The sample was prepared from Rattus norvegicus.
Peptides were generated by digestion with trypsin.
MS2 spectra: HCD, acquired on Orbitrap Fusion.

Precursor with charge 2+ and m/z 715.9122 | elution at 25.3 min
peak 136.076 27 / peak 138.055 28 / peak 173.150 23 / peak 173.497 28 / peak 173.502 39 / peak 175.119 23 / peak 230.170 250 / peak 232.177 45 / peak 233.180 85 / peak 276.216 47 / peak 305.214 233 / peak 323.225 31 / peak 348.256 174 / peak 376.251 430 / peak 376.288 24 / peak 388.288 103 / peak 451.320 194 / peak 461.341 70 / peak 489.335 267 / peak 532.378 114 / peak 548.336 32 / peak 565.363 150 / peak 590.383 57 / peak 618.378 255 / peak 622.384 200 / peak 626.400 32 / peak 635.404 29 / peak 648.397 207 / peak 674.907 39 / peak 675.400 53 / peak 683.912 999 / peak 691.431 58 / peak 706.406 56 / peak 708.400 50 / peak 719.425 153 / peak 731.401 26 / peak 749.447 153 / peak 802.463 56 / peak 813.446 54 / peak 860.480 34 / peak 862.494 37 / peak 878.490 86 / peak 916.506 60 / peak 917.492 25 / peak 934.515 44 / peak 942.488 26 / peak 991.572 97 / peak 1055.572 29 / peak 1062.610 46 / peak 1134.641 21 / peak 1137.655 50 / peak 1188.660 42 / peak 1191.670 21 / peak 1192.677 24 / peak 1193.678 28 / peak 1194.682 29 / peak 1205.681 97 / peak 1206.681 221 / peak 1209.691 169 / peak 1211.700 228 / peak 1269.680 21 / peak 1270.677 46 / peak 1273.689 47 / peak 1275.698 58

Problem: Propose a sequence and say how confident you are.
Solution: [TMTpro]-ALETM[Oxidation]NK[TMTpro] (99%)

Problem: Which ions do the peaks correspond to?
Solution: 683.91 p-CH4SO 2+; 376.25 b1; 489.34 b2; 618.38 b3; 305.21 tag ion; 648.40 y3-CH4SO; 451.32 y1; 348.26 a1; 719.43 b4; 749.45 y4-CH4SO; 565.36 y2; 991.57 y6-CH4SO; 878.49 y5-CH4SO; 461.34 a2; 916.51 b6-CH4SO; 691.43 a4; 590.38 a3; 802.46 b5-CH4SO; 813.45 y4; 548.34 y2-NH3; 1055.57 y6; 942.49 y5

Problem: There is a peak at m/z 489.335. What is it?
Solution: m/z 489.335 is assigned as b2, that is, the first 2 residues (AL), charge 1+.